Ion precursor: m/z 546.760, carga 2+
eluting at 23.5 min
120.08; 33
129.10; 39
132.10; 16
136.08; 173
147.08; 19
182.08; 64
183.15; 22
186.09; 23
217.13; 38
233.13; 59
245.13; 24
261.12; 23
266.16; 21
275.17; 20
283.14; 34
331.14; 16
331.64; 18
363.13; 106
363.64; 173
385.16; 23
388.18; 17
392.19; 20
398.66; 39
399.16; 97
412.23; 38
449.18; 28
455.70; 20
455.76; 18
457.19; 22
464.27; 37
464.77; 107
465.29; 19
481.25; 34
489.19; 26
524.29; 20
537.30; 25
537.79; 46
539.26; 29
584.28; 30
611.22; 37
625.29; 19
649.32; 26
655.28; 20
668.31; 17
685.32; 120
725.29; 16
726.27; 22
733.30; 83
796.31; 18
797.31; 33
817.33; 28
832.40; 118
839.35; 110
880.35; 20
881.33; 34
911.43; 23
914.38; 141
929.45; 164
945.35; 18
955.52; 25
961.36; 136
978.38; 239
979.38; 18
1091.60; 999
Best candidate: YPFTGDHKQ
Certainty: 99%
Modifications: none | Elemental formula: C50H69N13O15 | Theoretical neutral mass: 1091.5036 Da | Explained intensity: 20% | Backbone bonds with an ion: 7 of 8 | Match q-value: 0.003 | Source protein: ATP-citrate synthase (ACLY, P53396) | Residues: 531-539 | Measured neutral mass: 1091.505 Da | Order not shown by the fragments: G5-D6
Matched peaks:
| m/z | ion |
|---|---|
| 136.08 | imm. Y |
| 929.45 | y8 |
| 685.32 | y6 |
| 832.40 | y7 |
| 233.13 | a2 |
| 412.23 | y3 |
| 120.08 | imm. F |
| 584.28 | y5 |
| 911.43 | y8-H2O |
| 261.12 | b2 |
| 275.17 | y2 |
| 655.28 | internal-PFTGDH |
| 147.08 | y1 |

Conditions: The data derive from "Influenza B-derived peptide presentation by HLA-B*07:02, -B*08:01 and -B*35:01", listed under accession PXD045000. Sample: Homo sapiens. Conditions of this sample: strain: C1R.B*35:01; material: B-lymphoblastoid cells; genotype: transfected with HLA-B*35:01; treatment: uninfected; extract: HLA class I peptides immunopurified with W6/32 antibody; fraction: pool 9. Keep in mind that nobody digested this sample with a protease before measuring it. Mass spectrometer: Q Exactive.